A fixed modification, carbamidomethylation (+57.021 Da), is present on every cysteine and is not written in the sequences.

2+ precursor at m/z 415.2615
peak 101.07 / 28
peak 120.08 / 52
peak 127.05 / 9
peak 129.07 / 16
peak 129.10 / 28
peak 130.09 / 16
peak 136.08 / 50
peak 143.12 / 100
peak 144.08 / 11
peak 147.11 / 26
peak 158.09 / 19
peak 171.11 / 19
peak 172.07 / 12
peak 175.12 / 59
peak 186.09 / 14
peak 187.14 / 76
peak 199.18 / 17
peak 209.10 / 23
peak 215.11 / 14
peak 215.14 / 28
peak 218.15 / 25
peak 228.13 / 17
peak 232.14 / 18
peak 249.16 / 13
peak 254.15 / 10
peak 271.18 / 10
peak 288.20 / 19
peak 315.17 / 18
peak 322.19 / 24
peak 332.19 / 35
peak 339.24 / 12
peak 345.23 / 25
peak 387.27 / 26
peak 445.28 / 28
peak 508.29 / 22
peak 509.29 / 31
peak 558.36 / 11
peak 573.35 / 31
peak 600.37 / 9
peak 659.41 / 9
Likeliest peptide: GLTLINAK
Estimated confidence: low
Runners-up: GITLINAK (low)
Observed mass: 828.508 Da
Fragment assignments for the leading candidate:
143.12: a_2
332.19: y_3
129.10: y_1-H2O
445.28: y_4
147.11: y_1
218.15: y_2
171.11: b_2
315.17: y_3-NH3
130.09: y_1-NH3
558.36: y_5
254.15: b_3-H2O
659.41: y_6

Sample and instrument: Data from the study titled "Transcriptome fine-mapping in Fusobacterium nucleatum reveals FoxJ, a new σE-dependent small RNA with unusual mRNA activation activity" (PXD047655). The sample derives from Fusobacterium nucleatum subsp. nucleatum ATCC 23726. Sample conditions: strain: ATCC 23726; material: cells; genome: NZ_CP028109.1. The digesting enzyme was trypsin. The instrument in this experiment was Orbitrap Fusion; ions were fragmented by HCD.